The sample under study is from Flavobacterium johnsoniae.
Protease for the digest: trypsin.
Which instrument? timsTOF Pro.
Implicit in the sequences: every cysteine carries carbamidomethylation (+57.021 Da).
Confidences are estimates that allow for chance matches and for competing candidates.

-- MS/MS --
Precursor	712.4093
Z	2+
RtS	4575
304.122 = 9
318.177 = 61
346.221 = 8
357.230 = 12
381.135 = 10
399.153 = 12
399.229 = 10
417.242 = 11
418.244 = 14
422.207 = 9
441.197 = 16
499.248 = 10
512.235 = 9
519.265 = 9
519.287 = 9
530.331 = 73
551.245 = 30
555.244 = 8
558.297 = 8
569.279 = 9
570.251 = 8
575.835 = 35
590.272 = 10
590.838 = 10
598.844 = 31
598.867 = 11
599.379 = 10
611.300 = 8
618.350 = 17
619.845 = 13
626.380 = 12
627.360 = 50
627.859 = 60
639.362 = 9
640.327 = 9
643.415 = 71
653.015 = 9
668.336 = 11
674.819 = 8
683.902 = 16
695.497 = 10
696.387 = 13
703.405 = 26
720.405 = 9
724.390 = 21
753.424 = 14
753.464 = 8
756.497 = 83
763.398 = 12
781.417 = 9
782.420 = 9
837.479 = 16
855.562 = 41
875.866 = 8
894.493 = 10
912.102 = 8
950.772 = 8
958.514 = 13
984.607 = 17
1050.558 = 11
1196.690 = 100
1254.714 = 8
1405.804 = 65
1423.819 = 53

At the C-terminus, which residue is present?
Residue: lysine (K).

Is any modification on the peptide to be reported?
Yes, it has deamidation on Q6.

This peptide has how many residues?
Residues: 14.

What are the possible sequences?
GLGPDQ[+0.9840]VLILVNGK
Match probability: 0.99
Close rivals: none in contention

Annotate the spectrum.
318.18 [y(3)] | 417.24 [y(4)] | 530.33 [y(5)] | 643.42 [y(6)] | 756.50 [y(7)] | 855.56 [y(8)] | 984.61 [y(9)] | 1196.69 [y(11)] | 598.84 [y(11)^2] | 627.36 [y(12)^2] | 683.90 [y(13)^2] | 781.42 [b(8)] | 894.49 [b(9)] | 626.38 [y(6)-NH3] | 618.35 [y(12)-H2O^2] | 422.21 [b(5)-H2O] | 551.25 [b(6)-H2O] | 763.40 [b(8)-H2O] | 703.41 [precursor-H2O^2] | 1423.82 [precursor] | 399.15 [int. GPDQ[+0.9840]] | 441.20 [int. PDQ[+0.9840]V] | 627.86 [y(12)^2 iso1]

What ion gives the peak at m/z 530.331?
m/z 530.331 is identified as y(5), representing the last 5 residues (LVNGK), charge 1+.

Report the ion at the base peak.
Peak at m/z 1196.690, assigned y(11): the last 11 residues (PDQVLILVNGK), charge 1+.

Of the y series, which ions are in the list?
y3, y4, y5, y6, y7, y8, y9, y11, y12 and y13.

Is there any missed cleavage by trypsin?
The peptide contains none.